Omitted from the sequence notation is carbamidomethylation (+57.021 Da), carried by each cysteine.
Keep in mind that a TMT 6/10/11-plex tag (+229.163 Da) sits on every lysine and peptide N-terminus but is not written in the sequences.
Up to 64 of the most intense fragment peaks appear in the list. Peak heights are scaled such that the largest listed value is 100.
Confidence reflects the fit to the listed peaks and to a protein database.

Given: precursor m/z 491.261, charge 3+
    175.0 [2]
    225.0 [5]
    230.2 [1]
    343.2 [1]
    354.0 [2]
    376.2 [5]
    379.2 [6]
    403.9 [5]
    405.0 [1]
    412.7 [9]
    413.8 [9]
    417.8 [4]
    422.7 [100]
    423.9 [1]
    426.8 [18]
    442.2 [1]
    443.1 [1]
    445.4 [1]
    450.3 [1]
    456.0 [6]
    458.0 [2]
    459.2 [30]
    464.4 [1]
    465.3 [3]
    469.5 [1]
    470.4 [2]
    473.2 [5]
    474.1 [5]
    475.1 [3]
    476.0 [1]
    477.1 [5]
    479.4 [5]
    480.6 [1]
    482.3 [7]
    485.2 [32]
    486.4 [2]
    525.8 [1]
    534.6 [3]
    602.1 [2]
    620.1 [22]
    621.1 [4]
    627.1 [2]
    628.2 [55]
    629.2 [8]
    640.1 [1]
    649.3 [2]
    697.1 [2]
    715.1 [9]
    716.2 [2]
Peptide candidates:
#1 LVADSHESTQR (prob. 99%)
Chemical formula: C58[13C]4H103N18[15N]O22; Matched intensity: 61%; Backbone bonds with an ion: 5 of 10; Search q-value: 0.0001; Source protein: Proteasome activator complex subunit 4 (Psme4, Q5SSW2); Order not fixed by the main ion series: L1-D4, E7-S8, T9-Q10
Explained peaks: 379.2 (y6(2+)); 403.9 (y3); 405.0 (y3+i); 413.8 (y7-H2O(2+)); 422.7 (y7(2+)); 426.8 (b6(2+)); 534.6 (b8(2+)); 620.1 (y5); 621.1 (y5+i); 628.2 (b4); 629.2 (b4+i); 649.3 (b10(2+)); 715.1 (b5); 716.2 (b5+i)

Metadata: The sample analysed here came from Mus musculus. Protein cleavage by trypsin. Ion dissociation was performed by CID. Fragment m/z values are accurate only to about 0.5.